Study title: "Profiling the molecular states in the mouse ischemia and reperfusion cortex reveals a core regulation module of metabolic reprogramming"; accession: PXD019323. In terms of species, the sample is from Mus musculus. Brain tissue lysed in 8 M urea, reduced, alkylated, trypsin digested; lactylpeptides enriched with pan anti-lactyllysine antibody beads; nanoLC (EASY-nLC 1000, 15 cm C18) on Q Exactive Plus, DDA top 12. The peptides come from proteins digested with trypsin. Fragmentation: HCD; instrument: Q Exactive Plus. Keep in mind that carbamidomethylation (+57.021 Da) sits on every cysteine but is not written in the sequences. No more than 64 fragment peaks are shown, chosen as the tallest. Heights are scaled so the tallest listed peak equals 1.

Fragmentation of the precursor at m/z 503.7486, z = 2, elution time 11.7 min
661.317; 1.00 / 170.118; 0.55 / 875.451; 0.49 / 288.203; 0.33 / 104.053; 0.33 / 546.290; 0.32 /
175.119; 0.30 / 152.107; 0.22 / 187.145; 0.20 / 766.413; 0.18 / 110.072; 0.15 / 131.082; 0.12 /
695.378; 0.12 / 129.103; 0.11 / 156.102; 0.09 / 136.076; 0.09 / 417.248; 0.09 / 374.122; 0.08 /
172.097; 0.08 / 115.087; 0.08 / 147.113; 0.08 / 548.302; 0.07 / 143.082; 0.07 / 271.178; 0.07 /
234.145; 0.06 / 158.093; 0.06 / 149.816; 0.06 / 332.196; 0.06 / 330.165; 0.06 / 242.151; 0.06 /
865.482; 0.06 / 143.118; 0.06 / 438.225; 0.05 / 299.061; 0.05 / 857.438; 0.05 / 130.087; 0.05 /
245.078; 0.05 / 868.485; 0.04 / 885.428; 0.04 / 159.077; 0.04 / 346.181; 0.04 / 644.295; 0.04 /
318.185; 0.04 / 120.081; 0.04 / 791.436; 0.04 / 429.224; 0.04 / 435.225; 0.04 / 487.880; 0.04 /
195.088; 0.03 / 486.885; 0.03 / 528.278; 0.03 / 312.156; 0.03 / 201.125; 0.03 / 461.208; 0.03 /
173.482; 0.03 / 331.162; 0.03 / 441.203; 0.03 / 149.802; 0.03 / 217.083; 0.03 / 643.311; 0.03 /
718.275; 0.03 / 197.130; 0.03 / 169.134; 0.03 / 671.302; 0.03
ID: MK(hib)DEELR
Confidence in the match: probable, 90%
Mods: hydroxyisobutyrylation on K2
Molecular formula: C41H71N11O16S
Precursor mass error: +2.5 ppm
Explained intensity: 52%
Bond coverage: 6 of 6
Source protein: Septin-5 (Septin5, Q9Z2Q6)
Neutral mass: 1005.483 Da
What each peak is: y5 at 661.317, y6 at 875.451, y2 at 288.203, immonium M at 104.053, y4 at 546.290, y1 at 175.119, y3 at 417.248, int. DEE at 374.122, y2-NH3 at 271.178, y1-NH3 at 158.093, int. K(hib)D at 330.165, y6++ at 438.225, y6-H2O at 857.438, int. DE at 245.078, b2 at 346.181, y5-NH3 at 644.295, a2 at 318.185, y6-H2O++ at 429.224, y4-H2O at 528.278, b3 at 461.208, y5++ at 331.162, int. DE-CO at 217.083, y5-H2O at 643.311